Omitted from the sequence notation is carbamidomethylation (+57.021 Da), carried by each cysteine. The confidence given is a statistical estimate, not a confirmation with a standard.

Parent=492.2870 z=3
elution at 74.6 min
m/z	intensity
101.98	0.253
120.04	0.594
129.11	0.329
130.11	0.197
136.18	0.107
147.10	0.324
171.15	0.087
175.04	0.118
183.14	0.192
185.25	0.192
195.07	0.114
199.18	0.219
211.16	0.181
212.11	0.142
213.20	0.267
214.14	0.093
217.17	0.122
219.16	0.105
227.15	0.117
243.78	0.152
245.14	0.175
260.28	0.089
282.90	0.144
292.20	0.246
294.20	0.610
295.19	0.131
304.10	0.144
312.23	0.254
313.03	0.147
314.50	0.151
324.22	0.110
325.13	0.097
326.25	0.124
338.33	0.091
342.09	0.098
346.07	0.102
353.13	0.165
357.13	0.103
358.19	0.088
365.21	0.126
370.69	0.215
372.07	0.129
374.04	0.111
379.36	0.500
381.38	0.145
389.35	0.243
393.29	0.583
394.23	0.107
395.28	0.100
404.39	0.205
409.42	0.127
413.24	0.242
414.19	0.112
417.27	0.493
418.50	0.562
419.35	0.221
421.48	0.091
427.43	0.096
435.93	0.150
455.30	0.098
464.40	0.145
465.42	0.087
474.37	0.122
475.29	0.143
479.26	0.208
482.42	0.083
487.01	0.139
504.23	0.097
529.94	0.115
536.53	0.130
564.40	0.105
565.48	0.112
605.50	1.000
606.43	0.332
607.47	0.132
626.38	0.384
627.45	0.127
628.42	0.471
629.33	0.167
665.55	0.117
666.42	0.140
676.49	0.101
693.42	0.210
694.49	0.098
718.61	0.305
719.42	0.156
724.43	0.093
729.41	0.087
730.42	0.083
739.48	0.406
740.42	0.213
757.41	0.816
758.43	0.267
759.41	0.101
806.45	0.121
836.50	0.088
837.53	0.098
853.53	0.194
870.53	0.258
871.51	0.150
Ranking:
1. M[+15.9949]RLPNELLVVFK, probability 0.99
Mods: oxidation on M1 | Calculated mass: 1473.8378 Da | Precursor mass error: +1.0 ppm | Intensity explained: 38% | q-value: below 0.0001 | Source protein: Myosin H (TGME49_243250, A0A125YQD4) | Protein positions: 591-602 | Neutral mass: 1473.839 Da
Peaks accounted for: y5 (605.50), b6 (757.41), y2 (294.20), y3 (393.29), b6^2 (379.36), b3 (417.27), b5 (628.42), y5+i (606.43), y1-H2O (129.11), y1 (147.10), y6 (718.61), b6+i (758.43), b7 (870.53), b5+i (629.33), y6+i (719.42), b7^2 (435.93), b7+i (871.51), b2 (304.10), y4-NH3 (475.29), y4-H2O (474.37), y9^2 (529.94), y3+i (394.23)

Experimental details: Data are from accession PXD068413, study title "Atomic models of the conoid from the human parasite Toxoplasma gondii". The sample was taken from Toxoplasma gondii. The proteins had been digested by trypsin. Spectrometer: Orbitrap Eclipse. MS2 resolution: low (0.5 m/z tolerance).